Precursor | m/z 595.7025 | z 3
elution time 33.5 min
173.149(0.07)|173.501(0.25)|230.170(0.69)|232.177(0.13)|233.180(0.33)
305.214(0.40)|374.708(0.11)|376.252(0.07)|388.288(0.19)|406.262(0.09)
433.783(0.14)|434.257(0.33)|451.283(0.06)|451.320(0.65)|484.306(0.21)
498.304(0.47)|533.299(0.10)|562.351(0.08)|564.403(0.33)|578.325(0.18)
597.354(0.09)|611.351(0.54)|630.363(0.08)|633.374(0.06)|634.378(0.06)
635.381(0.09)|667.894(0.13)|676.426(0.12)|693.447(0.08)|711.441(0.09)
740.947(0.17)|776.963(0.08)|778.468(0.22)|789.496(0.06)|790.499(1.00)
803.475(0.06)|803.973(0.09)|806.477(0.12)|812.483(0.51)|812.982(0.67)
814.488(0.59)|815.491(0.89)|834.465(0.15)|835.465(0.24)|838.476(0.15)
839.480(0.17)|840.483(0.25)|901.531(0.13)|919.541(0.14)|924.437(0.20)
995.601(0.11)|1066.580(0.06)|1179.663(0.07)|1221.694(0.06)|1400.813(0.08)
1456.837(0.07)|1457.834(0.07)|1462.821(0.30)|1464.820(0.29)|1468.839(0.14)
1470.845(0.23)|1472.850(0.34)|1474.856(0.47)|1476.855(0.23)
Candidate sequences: {"(+304.21)-EK(+304.21)EPELK(+304.21)": 0.99}
Precursor error: -0.5 ppm; Explained intensity: 33%; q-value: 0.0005; Order not shown by the fragments: none
Fragment ions: {"305.214": "intact tag", "406.262": "a1", "433.783": "b2^2+", "434.257": "b1", "451.283": "y6^3+", "451.320": "y1", "498.304": "b3^2+", "564.403": "y2", "611.351": "b5^2+", "667.894": "b6^2+", "676.426": "y6^2+", "693.447": "y3", "790.499": "y4", "901.531": "y5-H2O", "919.541": "y5", "995.601": "b3", "1221.694": "b5"}

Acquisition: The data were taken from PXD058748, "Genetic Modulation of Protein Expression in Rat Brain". The origin of the sample is Rattus norvegicus. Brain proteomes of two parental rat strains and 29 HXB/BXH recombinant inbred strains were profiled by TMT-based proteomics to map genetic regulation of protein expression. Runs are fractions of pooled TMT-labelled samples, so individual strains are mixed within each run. Conditions of this sample: material: whole brain. The peptides come from proteins digested with trypsin. Run on Orbitrap Fusion, fragmented with HCD.